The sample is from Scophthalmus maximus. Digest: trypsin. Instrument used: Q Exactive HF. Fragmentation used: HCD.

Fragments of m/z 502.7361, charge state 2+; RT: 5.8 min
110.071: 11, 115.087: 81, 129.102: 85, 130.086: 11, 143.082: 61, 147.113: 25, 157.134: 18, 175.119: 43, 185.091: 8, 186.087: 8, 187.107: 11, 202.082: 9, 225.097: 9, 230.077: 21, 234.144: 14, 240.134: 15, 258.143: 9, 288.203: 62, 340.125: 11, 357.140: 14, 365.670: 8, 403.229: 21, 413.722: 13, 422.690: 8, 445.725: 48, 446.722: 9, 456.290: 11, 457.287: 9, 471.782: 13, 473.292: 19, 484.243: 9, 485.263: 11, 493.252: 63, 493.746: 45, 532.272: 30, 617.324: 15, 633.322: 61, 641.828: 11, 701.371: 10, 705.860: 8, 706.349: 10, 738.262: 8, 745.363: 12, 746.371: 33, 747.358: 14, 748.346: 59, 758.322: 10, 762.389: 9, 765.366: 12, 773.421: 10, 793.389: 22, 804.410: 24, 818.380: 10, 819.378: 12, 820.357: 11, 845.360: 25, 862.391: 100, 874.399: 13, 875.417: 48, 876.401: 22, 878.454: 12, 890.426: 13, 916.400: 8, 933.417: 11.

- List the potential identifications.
  AANDTEDLR [99%]

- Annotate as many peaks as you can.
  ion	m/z
y1	175.119
y2	288.203
y3	403.229
y4	532.272
y5	633.322
y6	748.346
y7	862.391
b2	143.082
y6-H2O++	365.670
y7-NH3	845.360
y7-H2O++	422.690
y8-NH3	916.400
a2	115.087

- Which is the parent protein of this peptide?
  Protein kinase C and casein kinase substrate in neurons protein 3 (SMAX5B_005333, A0A2U9BB23), residues 337 to 345 (not unique: other genes encoding it, 1).

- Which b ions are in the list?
  b2.

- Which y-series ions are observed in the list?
  y1, y2, y3, y4, y5, y6 and y7.